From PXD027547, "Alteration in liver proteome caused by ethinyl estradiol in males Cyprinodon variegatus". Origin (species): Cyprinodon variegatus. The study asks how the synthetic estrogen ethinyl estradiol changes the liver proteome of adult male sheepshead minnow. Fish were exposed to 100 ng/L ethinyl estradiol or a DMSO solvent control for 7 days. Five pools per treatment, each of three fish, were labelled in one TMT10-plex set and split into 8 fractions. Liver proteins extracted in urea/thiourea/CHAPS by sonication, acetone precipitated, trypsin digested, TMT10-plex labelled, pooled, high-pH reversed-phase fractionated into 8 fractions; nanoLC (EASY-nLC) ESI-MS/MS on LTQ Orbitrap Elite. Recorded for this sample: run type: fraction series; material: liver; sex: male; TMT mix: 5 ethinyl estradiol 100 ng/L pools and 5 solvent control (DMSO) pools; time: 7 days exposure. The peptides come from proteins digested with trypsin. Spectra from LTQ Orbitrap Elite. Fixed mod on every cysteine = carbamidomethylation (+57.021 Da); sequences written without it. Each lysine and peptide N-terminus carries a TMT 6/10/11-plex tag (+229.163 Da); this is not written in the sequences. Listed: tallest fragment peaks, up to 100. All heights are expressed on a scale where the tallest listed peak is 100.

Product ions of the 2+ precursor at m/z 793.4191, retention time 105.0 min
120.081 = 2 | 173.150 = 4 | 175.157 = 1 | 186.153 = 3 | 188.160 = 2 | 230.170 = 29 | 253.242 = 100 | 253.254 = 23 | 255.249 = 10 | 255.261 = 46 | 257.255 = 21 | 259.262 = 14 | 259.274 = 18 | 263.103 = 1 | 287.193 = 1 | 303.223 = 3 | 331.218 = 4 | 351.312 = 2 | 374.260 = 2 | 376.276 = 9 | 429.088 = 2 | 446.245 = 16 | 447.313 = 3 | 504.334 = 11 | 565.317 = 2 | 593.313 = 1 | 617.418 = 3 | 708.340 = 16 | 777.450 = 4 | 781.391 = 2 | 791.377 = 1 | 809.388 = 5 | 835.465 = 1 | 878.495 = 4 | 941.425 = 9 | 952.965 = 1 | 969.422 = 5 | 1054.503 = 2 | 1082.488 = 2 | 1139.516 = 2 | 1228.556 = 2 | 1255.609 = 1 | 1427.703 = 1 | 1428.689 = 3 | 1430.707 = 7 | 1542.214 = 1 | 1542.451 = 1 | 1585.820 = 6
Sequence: TDFDTCLGAK
Estimated probability: 99%
PTMs: only the fixed ones
Elemental formula: C63[13C]8H114N14[15N]2O22S
Precursor error: +0.8 ppm
Explained intensity: 34%
Bonds covered: 9 of 9
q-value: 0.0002
Protein: aconitate hydratase (A0A3Q2DEW0)
Protein's organism: Cyprinodon variegatus
Peaks accounted for: Imm-F (120.081); cleaved tag (230.170); a1 (303.223); b1 (331.218); y1 (376.276); b2 (446.245); y2 (447.313); y3 (504.334); a3 (565.317); b3 (593.313); y4 (617.418); b4 (708.340); y5 (777.450); a5 (781.391); b5-H2O (791.377); b5 (809.388); y6 (878.495); a6 (941.425); b6 (969.422); b8 (1139.516); y9 (1255.609); prec (1585.820)